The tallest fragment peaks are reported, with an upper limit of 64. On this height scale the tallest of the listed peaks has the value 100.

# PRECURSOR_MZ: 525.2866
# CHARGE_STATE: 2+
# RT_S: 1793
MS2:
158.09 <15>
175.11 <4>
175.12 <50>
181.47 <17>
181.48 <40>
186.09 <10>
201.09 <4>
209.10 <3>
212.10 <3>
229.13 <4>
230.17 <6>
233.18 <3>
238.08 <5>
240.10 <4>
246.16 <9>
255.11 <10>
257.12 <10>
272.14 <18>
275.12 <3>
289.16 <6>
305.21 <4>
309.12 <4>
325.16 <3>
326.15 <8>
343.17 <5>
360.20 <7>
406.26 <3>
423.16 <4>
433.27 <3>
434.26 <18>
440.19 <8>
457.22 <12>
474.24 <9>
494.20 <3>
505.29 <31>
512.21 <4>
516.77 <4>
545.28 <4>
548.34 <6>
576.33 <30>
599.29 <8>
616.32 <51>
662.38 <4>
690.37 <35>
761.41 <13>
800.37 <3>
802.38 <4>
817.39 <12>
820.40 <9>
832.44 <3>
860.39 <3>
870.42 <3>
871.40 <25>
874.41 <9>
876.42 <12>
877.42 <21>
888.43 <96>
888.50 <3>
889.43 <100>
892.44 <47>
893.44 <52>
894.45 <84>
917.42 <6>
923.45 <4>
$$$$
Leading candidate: (tmtpro)-EAANANR [almost certain]
Modifications: a TMTpro tag on the N-terminus
Elemental formula: C36[13C]7H73N13[15N]2O15
Calculated mass: 1048.5586 Da
Bond coverage: 6 of 6
Marked peaks:
ion	m/z
y1-NH3	158.09
y1	175.12
internal-AAN	257.12
y2-NH3	272.14
y2	289.16
intact tag	305.21
y3-NH3	343.17
y3	360.20
a1	406.26
b1	434.26
y4-NH3	457.22
y4	474.24
b2	505.29
p-NH3 2+	516.77
y5	545.28
a3	548.34
b3	576.33
y6-NH3	599.29
y6	616.32
a4	662.38
b4	690.37
b5	761.41

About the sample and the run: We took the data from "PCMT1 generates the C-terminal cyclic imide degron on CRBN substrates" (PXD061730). Species listed for the study: Homo sapiens and Mus musculus. Proteins were subjected to digestion with trypsin. Instrument used: Orbitrap Eclipse. Fragmentation used: HCD.